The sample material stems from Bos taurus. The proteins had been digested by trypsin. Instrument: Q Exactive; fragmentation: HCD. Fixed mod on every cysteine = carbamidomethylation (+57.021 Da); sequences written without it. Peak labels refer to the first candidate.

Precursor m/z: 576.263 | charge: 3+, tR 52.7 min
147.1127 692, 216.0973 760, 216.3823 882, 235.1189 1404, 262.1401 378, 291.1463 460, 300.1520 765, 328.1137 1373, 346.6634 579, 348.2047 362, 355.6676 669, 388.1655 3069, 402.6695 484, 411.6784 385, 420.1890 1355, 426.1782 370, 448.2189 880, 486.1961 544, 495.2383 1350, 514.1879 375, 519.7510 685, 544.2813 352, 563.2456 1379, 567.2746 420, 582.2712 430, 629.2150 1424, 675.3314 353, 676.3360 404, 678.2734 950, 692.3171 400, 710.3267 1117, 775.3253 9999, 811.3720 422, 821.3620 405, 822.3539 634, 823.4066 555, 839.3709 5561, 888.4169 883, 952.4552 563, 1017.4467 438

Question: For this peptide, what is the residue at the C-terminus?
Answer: K = lysine.

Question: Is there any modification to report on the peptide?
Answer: Yes (oxidation on M4).

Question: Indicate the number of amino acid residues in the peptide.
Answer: The peptide is 14 residues long.

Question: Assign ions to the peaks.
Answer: {"147.11": "y1 +K", "262.14": "y2 +D", "448.22": "y3 +W", "563.25": "y4 +D", "678.27": "y5 +D", "775.33": "y6 +P", "388.17": "y6++", "888.42": "y7 +L", "1017.45": "y8 +E", "235.12": "b2 +PH", "348.20": "b3 +L", "495.24": "b4 +M[Oxidation]", "582.27": "b5 +S", "710.33": "b6 +Q", "355.67": "b6++", "839.37": "b7 +E", "420.19": "b7++", "952.46": "b8 +L", "216.10": "y3-NH3++", "692.32": "b6-H2O", "346.66": "b6-H2O++", "821.36": "b7-H2O", "411.68": "b7-NH3++", "811.37": "a7", "328.11": "internal-PDD"}

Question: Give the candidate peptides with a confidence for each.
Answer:
- PHLM[Oxidation]SQELPDDWDK 0.99

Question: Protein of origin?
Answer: Protein disulfide-isomerase (P4HB, P05307), residues 355 to 368.